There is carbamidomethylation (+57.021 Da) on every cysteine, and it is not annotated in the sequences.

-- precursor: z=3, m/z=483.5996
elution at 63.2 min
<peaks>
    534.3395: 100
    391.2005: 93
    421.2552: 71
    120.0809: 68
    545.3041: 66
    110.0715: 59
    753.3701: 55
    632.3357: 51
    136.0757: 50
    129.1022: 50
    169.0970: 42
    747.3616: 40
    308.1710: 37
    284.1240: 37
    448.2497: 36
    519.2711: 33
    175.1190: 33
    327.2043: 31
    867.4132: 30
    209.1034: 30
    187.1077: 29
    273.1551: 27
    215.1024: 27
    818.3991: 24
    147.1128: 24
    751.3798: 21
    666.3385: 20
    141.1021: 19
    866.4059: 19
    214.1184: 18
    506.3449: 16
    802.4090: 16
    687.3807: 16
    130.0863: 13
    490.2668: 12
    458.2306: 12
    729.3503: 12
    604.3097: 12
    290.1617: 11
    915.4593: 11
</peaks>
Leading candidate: HAVLLPADSPSVSR (99%)
Elemental formula: C63H105N19O20
Share of listed intensity explained: 56%
Source protein: Semaphorin-4A (Sema4a, Q62178)
Neutral mass: 1447.777 Da
Residues the ladder does not order: H1-A2, S11-S13
Interpreted peaks: 534.3395 [b5], 421.2552 [b4], 545.3041 [y5], 110.0715 [H immonium], 632.3357 [y6], 169.0970 [internal-PA], 747.3616 [y7], 308.1710 [b3], 284.1240 [internal-PAD], 448.2497 [y4], 175.1190 [y1], 209.1034 [b2], 187.1077 [internal-SV], 273.1551 [y5^2], 818.3991 [y8], 141.1021 [internal-PA-CO], 506.3449 [a5], 458.2306 [y9^2], 729.3503 [y7-H2O], 290.1617 [b3-H2O], 915.4593 [y9]

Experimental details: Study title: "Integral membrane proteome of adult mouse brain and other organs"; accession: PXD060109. Source species: Mus musculus. Sample details: genotype: wild type; material: forebrain; extract: integral membrane fraction (carbonate-extracted); time: adult. enzyme=trypsin.